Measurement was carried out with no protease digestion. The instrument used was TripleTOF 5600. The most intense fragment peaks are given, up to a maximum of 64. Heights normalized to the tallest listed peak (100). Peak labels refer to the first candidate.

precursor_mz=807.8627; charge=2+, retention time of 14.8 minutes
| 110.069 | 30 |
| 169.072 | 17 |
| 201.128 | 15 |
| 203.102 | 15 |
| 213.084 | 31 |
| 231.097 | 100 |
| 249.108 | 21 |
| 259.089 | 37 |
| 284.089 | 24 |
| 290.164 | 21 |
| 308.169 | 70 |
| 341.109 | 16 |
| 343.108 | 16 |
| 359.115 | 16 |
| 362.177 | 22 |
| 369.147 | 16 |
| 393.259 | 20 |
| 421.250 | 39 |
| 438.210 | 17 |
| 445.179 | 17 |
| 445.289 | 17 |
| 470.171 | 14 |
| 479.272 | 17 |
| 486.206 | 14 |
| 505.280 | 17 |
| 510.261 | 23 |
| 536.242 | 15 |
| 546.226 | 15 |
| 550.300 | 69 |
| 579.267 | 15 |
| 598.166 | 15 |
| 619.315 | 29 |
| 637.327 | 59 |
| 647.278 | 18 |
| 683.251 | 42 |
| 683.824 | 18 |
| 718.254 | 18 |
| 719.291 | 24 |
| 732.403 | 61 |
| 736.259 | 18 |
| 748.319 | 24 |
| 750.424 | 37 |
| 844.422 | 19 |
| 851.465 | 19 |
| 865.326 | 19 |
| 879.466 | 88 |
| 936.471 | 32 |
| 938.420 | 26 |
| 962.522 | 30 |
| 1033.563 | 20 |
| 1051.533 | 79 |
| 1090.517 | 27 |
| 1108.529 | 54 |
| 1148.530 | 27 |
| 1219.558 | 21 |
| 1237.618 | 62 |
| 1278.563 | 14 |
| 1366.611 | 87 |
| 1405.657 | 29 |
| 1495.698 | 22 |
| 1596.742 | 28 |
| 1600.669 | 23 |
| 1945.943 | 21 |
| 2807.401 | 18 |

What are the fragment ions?
y2 +ET (249.108), y7 (736.259), y8 +E (865.326), b3 +AVH (308.169), b4 +L (421.250), b5 +E (550.300), b6 +S (637.327), b7 +L (750.424), b8 +E (879.466), b9 +G (936.471), b10 +D (1051.533), b11 +G (1108.529), b12 +E (1237.618), b13 +E (1366.611), b13++ (683.824), b14 +E (1495.698), b14++ (748.319), y2-H2O (231.097), y5-H2O (546.226), y7-H2O (718.254), b3-H2O (290.164), b6-H2O (619.315), b7-H2O (732.403), b11-H2O (1090.517), b12-H2O (1219.558), a4 (393.259), a8 (851.465), int SL (201.128), int EE (259.089), int EGDG (359.115), H immonium (110.069)

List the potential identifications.
AVHLESLEGDGEEET (very strong, 99%)